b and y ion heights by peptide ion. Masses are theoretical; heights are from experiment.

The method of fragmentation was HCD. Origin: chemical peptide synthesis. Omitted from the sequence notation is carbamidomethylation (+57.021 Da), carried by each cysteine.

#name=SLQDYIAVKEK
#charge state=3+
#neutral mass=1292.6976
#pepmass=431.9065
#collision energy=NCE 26
574.356|999 y5
547.298|762 y9^2+
201.123|440 b2
687.440|368 y6
483.269|319 y8^2+
503.319|305 y4
404.250|283 y3
850.503|252 y7
965.530|177 y8
425.755|143 y7^2+
147.113|114 y1
276.155|111 y2
344.224|103 y6^2+
603.840|96 y10^2+
287.682|90 y5^2+
607.272|58 b5
444.209|55 b4
329.182|30 b3
252.163|23 y4^2+

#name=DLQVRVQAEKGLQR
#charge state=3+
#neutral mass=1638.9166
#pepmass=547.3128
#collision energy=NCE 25
706.410|999 y12^2+
642.381|596 y11^2+
473.283|416 y4
592.847|209 y10^2+
229.118|203 b2
601.378|171 y5
301.193|127 y5^2+
1039.553|122 b9
357.177|114 b3
175.119|85 y1
455.759|84 b8^2+
801.458|78 y7
730.421|66 y6
910.510|64 b8
456.245|56 b4
612.346|54 b5
514.796|52 y9^2+
401.233|52 y7^2+
584.328|50 b10^2+
520.280|49 b9^2+
839.473|48 b7
612.838|43 b11^2+
420.240|39 b7^2+
365.714|34 y6^2+
711.415|25 b6
303.178|22 y2

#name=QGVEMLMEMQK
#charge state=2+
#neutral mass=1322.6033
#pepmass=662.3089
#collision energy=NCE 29
666.295|999 y5
779.379|990 y6
910.419|759 y7
1039.462|724 y8
285.156|454 b3
535.254|435 y4
406.212|399 y3
186.087|350 b2
147.113|248 y1
1195.552|224 y10
275.171|217 y2
1138.531|189 y9
414.198|83 b4
918.406|37 b8
1049.446|33 b9
545.239|33 b5
658.323|21 b6
1177.505|20 b10
390.193|19 y6^2+
789.363|18 b7

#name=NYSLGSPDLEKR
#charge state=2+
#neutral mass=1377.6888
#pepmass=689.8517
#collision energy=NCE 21
901.474|999 y8
551.299|739 y10^2+
278.114|665 b2
1101.590|598 y10
757.420|508 y6
1014.558|345 y9
303.214|330 y2
844.452|252 y7
632.830|233 y11^2+
1076.490|172 b10
365.146|165 b3
507.783|162 y9^2+
545.341|146 y4
622.283|136 b6
535.251|92 b5
834.363|79 b8
478.230|71 b4
175.119|65 y1
451.241|20 y8^2+
432.257|19 y3

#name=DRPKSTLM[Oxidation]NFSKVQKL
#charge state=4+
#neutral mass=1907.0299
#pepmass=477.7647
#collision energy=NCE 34
132.102|999 y1
260.197|727 y2
497.283|710 b4
272.135|667 b2
530.266|389 b9^2+
487.324|346 y4
473.245|302 b8^2+
292.661|297 b5^2+
615.419|278 y5
584.315|267 b5
399.727|254 b7^2+
555.802|253 y9^2+
702.451|251 y6
388.255|187 y3
592.986|182 b15^3+
612.344|148 y10^2+
442.248|137 y11^3+
711.364|128 b12^2+
647.316|128 b11^2+
550.287|128 b14^3+
425.263|119 y7^2+
369.188|112 b3
308.213|98 y5^2+
249.145|97 b4^2+
963.562|95 y8
351.729|80 y6^2+
824.927|73 b14^2+
343.185|70 b6^2+
849.519|63 y7
471.259|59 y12^3+

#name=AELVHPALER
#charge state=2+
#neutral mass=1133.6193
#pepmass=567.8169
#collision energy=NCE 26
585.336|999 y5
722.394|533 y6
550.298|422 b5
467.777|394 y8^2+
361.701|323 y6^2+
314.171|318 b3
413.239|221 b4
201.087|200 b2
175.119|167 y1
411.235|79 y7^2+
960.515|63 b9

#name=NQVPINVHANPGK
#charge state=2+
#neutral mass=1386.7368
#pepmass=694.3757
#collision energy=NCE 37
243.109|999 b2
1046.574|381 y10
342.177|279 b3
623.326|138 y6
301.187|129 y3
836.437|76 y8
415.230|70 y4
486.267|67 y5
523.791|52 y10^2+
147.113|44 y1
1145.643|42 y11
722.394|40 y7
204.134|28 y2
949.521|27 y9
418.722|12 y8^2+
487.264|12 b9^2+
544.286|8 b10^2+
573.325|8 y11^2+
902.484|7 b8
1087.564|6 b10

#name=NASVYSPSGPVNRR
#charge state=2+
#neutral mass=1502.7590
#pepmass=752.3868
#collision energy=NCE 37
186.087|999 b2
273.119|434 b3
175.119|431 y1
441.749|390 y8^2+
882.490|341 y8
659.847|267 y12^2+
1132.586|243 y10
485.265|236 y9^2+
969.522|229 y9
566.797|201 y10^2+
372.188|118 b4
616.331|118 y11^2+
695.365|117 y13^2+
331.220|77 y2
535.251|75 b5
698.406|53 y6
785.438|52 y7
1318.686|47 y12
1329.655|42 b13
1231.654|39 y11
641.384|38 y5
622.283|37 b6
445.263|27 y3
1389.723|21 y13
393.222|20 y7^2+